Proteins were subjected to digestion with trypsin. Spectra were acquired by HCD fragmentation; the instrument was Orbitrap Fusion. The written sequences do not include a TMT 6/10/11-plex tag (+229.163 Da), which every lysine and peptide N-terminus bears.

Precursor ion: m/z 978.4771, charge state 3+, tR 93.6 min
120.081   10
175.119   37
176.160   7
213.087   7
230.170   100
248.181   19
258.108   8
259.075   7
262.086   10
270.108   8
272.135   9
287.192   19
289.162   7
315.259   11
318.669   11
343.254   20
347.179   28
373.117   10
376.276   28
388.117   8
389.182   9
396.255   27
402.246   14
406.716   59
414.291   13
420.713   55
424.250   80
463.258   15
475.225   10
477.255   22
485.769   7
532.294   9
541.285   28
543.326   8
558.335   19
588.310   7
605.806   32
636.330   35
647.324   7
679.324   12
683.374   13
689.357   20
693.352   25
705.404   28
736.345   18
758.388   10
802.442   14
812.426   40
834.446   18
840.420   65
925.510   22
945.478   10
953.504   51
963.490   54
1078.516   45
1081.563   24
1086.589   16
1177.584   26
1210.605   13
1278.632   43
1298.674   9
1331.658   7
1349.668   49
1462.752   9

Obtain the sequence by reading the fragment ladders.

The precursor m/z of 978.4771 at charge 3+ translates to a neutral mass of 2932.409 Da.

For the y series, read from the C-terminus and start from water plus a proton (19.018):
y1 175.119: +156.101 = R
y2 289.162: +114.043 = N
y3 402.246: +113.084 = L/I
y? 558.335: +156.089 = a gap that fits R, or G + V (order open)
y? 705.404: +147.069 = F
y? 834.446: +129.042 = E
y? 963.490: +129.044 = E
y? 1078.516: +115.026 = D
y? 1177.584: +99.068 = V
y? 1278.632: +101.048 = T
y? 1349.668: +71.036 = A
y? 1462.752: +113.084 = L/I
End of the y ladder to MH+: 1470.66 = a stretch that the mass alone does not identify

Series: b; read from: N-terminus; start: a proton (1.007):
b1 287.192: +286.185 = G with the terminal +229.16
b2 424.250: +137.058 = H
b4 636.330: +212.080 = a gap that fits D + P (order open)
b5 693.352: +57.022 = G
b6 840.420: +147.068 = F
b7 953.504: +113.084 = L/I
b8 1081.563: +128.059 = Q
b9 1210.605: +129.042 = E

Joining the ladders at b 1210.605 and y 1462.752: 261.07 = a gap that fits M(+15.99) + N (order open)

The steps fix GH<212.080>GFLQE<261.07>LATVDEEF<156.089>LNR, where a mass stands for residues that they leave open. Leu and Ile weigh the same, so both are written L.

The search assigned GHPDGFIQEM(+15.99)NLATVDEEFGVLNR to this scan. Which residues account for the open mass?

The gap of 212.080 is PD, calculated 212.080.
The gap of 261.07 is M(+15.99)N, calculated 261.078.
The gap of 156.089 is GV, calculated 156.090.
The peptide's calculated mass is 2932.423 Da.

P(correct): 0.99
Annotated peaks: 175.119 = y1, 289.162 = y2, 402.246 = y3, 558.335 = y5, 705.404 = y6, 834.446 = y7, 963.490 = y8, 1078.516 = y9, 1177.584 = y10, 1278.632 = y11, 1349.668 = y12, 1462.752 = y13, 287.192 = b1, 424.250 = b2, 636.330 = b4, 318.669 = b4 2+, 693.352 = b5, 347.179 = b5 2+, 840.420 = b6, 420.713 = b6 2+, 953.504 = b7, 477.255 = b7 2+, 1081.563 = b8, 541.285 = b8 2+, 1210.605 = b9, 605.806 = b9 2+, 679.324 = b10 2+, 736.345 = b11 2+, 272.135 = y2-NH3, 945.478 = y8-H2O, 1331.658 = y12-H2O, 396.255 = a2, 812.426 = a6, 925.510 = a7, 213.087 = int. PD, 258.108 = int. QE, 262.086 = int. M(+15.99)N, 270.108 = int. PDG, 120.081 = F immonium, 230.170 = tag ion